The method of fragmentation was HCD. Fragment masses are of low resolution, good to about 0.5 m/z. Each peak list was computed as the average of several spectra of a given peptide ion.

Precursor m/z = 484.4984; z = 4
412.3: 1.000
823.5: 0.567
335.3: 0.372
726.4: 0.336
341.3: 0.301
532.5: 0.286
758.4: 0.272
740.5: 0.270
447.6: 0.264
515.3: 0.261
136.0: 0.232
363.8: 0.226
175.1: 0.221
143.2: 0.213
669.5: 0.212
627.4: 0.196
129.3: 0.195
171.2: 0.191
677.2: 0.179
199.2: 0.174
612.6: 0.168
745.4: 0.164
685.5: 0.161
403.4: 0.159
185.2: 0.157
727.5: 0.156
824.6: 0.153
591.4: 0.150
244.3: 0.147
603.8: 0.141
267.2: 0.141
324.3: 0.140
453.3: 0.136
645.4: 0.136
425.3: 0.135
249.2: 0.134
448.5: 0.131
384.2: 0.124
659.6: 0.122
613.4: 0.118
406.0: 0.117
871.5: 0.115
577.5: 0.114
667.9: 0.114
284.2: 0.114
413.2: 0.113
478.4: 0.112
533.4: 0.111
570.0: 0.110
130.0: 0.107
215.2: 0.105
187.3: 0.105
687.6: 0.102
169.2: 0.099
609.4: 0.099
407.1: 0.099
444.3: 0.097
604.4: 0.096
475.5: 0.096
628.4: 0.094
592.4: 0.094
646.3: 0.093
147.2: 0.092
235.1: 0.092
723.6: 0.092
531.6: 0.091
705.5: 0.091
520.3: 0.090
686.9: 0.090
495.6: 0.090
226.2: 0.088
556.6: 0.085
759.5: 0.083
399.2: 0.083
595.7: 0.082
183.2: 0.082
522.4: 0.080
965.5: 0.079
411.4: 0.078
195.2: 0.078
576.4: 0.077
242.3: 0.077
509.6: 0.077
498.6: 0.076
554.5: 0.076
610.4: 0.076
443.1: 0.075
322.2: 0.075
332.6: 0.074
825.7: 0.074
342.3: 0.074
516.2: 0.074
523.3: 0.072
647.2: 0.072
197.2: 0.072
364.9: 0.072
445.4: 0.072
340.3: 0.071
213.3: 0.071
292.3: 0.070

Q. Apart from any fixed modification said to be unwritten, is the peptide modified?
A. No, none to report.

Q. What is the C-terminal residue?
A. It is arginine (R).

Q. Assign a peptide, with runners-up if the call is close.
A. EHGFSSLIVAAPGHEVER
Posterior probability: 99%
Could also be: none

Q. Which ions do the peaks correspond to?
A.
* 249.2 = b2-H2O
* 267.2 = b2
* 324.3 = b3
* 335.3 = y5 2+
* 403.4 = y3
* 412.3 = y7 2+
* 453.3 = b4-H2O
* 515.3 = y4-NH3
* 516.2 = y4-NH3 M+1
* 645.4 = b6
* 669.5 = y5
* 726.4 = y6
* 727.5 = y6 M+1
* 740.5 = b7-H2O
* 758.4 = b7
* 759.5 = b7 M+1
* 823.5 = y7
* 824.6 = y7 M+1
* 871.5 = b8
* 965.5 = y9

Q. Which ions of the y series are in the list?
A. y3, y5, y6, y7 and y9.

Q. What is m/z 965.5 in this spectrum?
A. The identity of the m/z 965.5 peak is y9: the last 9 residues (AAPGHEVER), charge 1+.